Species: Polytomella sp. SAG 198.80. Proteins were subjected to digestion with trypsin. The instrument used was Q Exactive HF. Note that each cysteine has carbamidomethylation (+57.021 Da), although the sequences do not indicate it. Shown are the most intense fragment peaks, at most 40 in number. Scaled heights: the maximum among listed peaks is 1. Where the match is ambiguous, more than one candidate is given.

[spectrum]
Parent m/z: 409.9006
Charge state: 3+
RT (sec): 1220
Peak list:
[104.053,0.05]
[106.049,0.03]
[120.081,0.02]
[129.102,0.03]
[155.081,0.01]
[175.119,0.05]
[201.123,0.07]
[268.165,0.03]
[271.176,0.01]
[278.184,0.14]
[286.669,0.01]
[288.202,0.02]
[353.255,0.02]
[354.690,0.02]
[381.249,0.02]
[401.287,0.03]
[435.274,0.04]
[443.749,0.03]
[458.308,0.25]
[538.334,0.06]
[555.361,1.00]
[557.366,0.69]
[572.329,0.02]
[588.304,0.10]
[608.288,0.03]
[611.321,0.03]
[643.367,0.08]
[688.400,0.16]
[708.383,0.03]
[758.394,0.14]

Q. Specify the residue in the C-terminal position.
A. The residue is arginine (R).

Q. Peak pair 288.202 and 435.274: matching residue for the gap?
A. Difference 147.072, in line with phenylalanine (F) (residue mass 147.068).

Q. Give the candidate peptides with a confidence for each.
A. DIIKDAHFIR
Estimated confidence: confident, 99%

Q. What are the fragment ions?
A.
  120.081 imm. F
  175.119 y1
  201.123 a2
  271.176 y2-17
  286.669 y4^2+
  288.202 y2
  435.274 y3
  443.749 y7^2+
  572.329 y4
  643.367 y5
  758.394 y6